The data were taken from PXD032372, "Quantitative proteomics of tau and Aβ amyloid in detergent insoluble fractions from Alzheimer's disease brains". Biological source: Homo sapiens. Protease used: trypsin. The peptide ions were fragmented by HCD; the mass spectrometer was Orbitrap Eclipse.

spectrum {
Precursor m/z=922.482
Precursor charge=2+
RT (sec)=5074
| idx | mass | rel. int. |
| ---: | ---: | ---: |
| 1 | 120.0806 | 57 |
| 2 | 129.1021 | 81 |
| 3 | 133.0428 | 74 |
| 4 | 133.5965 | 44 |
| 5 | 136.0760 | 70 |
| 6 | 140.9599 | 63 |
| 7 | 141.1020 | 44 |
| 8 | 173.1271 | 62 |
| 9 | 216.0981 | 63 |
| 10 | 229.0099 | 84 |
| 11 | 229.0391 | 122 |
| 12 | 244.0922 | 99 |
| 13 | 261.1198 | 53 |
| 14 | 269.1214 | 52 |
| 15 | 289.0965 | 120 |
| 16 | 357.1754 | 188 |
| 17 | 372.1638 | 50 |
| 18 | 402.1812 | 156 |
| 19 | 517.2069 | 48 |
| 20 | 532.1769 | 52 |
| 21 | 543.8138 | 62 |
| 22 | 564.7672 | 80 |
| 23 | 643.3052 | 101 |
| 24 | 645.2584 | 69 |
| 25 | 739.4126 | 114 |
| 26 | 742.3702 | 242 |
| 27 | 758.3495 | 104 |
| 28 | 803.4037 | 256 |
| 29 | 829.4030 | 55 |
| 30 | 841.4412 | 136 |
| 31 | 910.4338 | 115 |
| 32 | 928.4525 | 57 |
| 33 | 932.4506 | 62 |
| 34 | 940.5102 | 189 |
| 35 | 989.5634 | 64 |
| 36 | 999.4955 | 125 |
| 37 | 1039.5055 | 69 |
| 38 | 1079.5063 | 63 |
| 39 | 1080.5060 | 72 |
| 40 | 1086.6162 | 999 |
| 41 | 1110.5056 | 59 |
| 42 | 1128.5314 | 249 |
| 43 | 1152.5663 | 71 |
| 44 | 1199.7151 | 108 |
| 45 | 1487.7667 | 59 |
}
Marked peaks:
989.5634,y9
1086.6162,y10 +P
543.8138,y10 2+
244.0922,b2 +NE
357.1754,b3 +L
517.2069,b4 +C[+57.0215]
645.2584,b5 +Q
758.3495,b6 +L
129.1021,y1-H2O
216.0981,a2
402.1812,int(LC[+57.0215]Q)
643.3052,int(PPEGYV)
133.0428,C(cam) immonium
136.0760,Y immonium
Proposed sequence: NELC[+57.0215]QLPPEGYVVVVK
Posterior probability: 90%
Formula: C83H134N20O25S; Monoisotopic mass: 1842.9550 Da; Matched intensity: 42%; Organism: Homo sapiens; Order not shown by the fragments: N1-E2, P8-K16
Likely co-fragmented peptide: AYHEQLSVAEITNAC[+57.0215]FEPANQM[+15.9949]VK (3+), giving b3 372.1638, y7 803.4037, b8 928.4525, y8 932.4506, b10 1128.5314